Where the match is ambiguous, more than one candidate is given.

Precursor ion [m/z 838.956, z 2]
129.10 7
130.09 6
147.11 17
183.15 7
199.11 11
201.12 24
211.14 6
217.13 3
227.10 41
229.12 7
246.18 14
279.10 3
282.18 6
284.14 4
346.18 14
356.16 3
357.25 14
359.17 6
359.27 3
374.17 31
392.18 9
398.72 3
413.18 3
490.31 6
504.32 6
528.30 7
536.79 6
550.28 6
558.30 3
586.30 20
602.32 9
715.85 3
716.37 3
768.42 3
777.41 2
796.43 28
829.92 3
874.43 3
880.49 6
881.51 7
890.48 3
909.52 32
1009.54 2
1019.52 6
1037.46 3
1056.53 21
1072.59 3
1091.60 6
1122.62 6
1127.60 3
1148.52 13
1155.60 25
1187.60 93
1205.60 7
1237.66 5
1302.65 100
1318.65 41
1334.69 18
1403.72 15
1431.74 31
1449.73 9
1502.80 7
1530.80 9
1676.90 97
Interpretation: SRDQVPILYDMLVK (confidence 98%)
Chemical formula: C75H125N19O22S; Calculated mass: 1675.8967 Da; Share of listed intensity explained: 50%; Order not fixed by the main ion series: S1-D3, Q4-V5, P6-I7
Fragment annotation: y1 at 147.11, y2 at 246.18, y3 at 359.27, y4 at 490.31, y9 at 1091.60, b3 at 359.17, b5 at 586.30, b7 at 796.43, b7++ at 398.72, b8 at 909.52, b9 at 1072.59, b9++ at 536.79, b10 at 1187.60, b11 at 1318.65, b12 at 1431.74, b12++ at 716.37, b13 at 1530.80, y1-H2O at 129.10, y1-NH3 at 130.09, a5 at 558.30, a13 at 1502.80, precursor at 1676.90, LYD internal at 392.18, PILYD internal at 602.32

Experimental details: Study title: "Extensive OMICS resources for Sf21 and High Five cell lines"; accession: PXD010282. The study covers Spodoptera frugiperda and Trichoplusia ni. Experimental condition: strain: High Five; material: cells; extract: tryptic peptides, high pH reversed-phase prefractionated; method: MaxQuant Andromeda peak list, HCD FTMS. The sample was digested using trypsin. Peaks come from MaxQuant's processed lists, in which most multiply charged fragments are given as 1+.